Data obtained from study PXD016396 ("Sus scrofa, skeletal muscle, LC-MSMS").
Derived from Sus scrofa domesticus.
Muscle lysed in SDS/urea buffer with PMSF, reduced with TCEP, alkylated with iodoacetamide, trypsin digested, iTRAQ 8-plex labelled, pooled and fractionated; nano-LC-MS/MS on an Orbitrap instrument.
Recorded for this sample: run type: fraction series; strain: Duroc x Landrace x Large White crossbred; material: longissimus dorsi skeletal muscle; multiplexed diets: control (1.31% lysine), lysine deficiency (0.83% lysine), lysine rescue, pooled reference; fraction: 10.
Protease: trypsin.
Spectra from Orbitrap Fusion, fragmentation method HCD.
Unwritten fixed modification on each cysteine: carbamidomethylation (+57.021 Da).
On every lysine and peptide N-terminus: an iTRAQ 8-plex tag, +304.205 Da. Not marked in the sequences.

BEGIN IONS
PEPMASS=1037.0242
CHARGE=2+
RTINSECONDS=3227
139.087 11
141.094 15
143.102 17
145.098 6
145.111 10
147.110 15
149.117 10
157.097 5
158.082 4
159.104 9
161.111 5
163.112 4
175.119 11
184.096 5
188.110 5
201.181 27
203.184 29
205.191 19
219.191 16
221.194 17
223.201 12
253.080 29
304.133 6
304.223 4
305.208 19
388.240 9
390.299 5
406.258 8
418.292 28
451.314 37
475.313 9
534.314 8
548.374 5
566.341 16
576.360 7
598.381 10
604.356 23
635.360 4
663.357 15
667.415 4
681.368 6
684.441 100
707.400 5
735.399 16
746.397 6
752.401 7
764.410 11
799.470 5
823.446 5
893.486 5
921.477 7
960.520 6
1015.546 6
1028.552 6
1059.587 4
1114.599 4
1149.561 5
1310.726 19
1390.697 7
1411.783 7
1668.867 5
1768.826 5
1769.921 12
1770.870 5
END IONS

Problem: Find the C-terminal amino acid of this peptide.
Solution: K, that is, lysine.

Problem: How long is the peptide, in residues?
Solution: Peptide length = 13 residues.

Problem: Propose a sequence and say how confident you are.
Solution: LGEMWNNTAADDK (0.99)

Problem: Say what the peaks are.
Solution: intact tag at 305.208, a1 at 390.299, b1 at 418.292, y1 at 451.314, b2 at 475.313, y2 at 566.341, a3 at 576.360, b3 at 604.356, y3-H2O at 663.357, y3 at 681.368, a4 at 707.400, b4 at 735.399, y4 at 752.401, y5 at 823.446, b5 at 921.477, b7 at 1149.561

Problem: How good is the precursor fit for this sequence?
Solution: The m/z should be 1037.0302 in theory, so the error is -5.8 ppm.

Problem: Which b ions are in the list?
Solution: b1, b2, b3, b4, b5 and b7.

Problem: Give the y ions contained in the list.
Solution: y1, y2, y3, y4 and y5.

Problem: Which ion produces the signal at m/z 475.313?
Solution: The peak at m/z 475.313 belongs to b2, i.e. the first 2 residues (LG), charge 1+.